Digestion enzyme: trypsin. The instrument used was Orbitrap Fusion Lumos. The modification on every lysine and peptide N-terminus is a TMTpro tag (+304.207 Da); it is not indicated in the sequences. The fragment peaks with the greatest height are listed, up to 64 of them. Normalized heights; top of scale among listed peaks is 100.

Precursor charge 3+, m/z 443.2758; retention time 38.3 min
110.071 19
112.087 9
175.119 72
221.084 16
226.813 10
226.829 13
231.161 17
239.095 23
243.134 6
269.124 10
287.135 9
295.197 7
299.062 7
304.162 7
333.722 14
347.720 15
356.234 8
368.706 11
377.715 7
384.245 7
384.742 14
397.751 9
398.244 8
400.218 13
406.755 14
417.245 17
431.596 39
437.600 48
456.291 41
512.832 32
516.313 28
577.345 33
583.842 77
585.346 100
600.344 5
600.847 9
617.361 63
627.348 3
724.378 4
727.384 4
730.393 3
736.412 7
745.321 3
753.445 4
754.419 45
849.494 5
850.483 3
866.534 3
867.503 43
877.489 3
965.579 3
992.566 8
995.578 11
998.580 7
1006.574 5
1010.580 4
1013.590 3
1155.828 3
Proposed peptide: RLHTVLER
Chance of being right: 99%
Also possible: none
Modifications: only the fixed ones
Elemental formula: C52[13C]7H103N17[15N]2O15
Calculated monoisotopic mass: 1326.8057 Da
Precursor mass error: -0.1 ppm
Matched intensity: 55%
Backbone bonds with an ion: 7 of 7
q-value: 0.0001
Neutral mass: 1326.806 Da
Residues whose order the peaks leave open: none
Fragment annotation: 175.119 = y1, 304.162 = y2, 417.245 = y3, 516.313 = y4, 617.361 = y5, 754.419 = y6, 377.715 = y6^2, 867.503 = y7, 231.161 = b1^2, 356.234 = b3^2, 406.755 = b4^2, 456.291 = b5^2, 512.832 = b6^2, 287.135 = y2-NH3, 400.218 = y3-NH3, 736.412 = y6-H2O, 368.706 = y6-H2O^2, 849.494 = y7-H2O, 850.483 = y7-NH3, 347.720 = b3-NH3^2, 397.751 = b4-H2O^2, 398.244 = b4-NH3^2, 437.600 = prec-NH3^3, 243.134 = int. LE, 110.071 = Imm-H, 112.087 = Imm-R-NH3